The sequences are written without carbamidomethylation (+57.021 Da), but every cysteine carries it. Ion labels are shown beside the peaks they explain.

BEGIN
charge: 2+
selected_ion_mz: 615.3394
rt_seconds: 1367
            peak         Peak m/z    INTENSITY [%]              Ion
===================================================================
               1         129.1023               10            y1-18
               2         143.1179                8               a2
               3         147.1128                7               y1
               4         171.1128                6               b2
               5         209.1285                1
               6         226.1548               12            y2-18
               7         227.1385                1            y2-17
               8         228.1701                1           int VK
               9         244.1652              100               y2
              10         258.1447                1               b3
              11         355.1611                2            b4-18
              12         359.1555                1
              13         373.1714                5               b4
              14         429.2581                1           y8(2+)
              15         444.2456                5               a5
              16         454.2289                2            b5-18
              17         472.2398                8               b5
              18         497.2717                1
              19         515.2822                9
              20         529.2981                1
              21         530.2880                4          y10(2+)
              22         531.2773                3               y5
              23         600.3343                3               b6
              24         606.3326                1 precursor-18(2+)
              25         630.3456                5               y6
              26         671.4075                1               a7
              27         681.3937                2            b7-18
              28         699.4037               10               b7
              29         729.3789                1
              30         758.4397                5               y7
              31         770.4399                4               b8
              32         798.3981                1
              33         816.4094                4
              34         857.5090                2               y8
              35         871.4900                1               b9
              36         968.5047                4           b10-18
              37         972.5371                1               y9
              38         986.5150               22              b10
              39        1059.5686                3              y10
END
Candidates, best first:
  GLSDVKVATDPK (firm, 99%)
Modified residues: none
Precursor mass error: -1.7 ppm
Explained intensity: 92%
Bond coverage: 10 of 11

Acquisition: Sample details: run type: standard. The spectra were recorded with HCD fragmentation. The sample consists of synthetic peptides.